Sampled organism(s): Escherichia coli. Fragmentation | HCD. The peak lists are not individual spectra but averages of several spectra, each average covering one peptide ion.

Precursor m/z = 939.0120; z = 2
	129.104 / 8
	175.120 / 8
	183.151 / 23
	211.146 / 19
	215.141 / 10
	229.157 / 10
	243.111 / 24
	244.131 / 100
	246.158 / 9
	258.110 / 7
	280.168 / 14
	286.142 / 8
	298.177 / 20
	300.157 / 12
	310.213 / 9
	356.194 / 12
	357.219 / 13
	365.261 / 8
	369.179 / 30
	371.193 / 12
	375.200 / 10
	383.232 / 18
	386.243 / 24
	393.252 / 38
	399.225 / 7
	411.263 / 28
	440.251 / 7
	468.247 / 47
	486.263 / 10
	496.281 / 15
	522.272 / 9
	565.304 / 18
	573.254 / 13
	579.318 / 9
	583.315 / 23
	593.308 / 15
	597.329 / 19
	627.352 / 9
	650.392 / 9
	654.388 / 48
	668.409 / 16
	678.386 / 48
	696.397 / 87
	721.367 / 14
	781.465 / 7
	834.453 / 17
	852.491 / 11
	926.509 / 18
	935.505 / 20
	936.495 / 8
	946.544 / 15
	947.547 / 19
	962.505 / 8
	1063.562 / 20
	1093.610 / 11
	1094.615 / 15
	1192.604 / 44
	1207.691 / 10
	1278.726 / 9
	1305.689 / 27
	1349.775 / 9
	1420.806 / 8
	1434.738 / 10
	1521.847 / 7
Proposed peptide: NQLTAAALFPLYVN[Deamidated]AAAK
Probability: 90%
Other possibilities: n/a
Calculated mass: 1876.0094 Da | Residues the ladder does not order: N1-Q2, P10-K18
Ions assigned:
* 947.547 = y9
* 1094.615 = y10
* 1207.691 = y11
* 1278.726 = y12
* 1349.775 = y13
* 1420.806 = y14
* 1521.847 = y15
* 243.111 = b2
* 356.194 = b3
* 129.104 = y1-18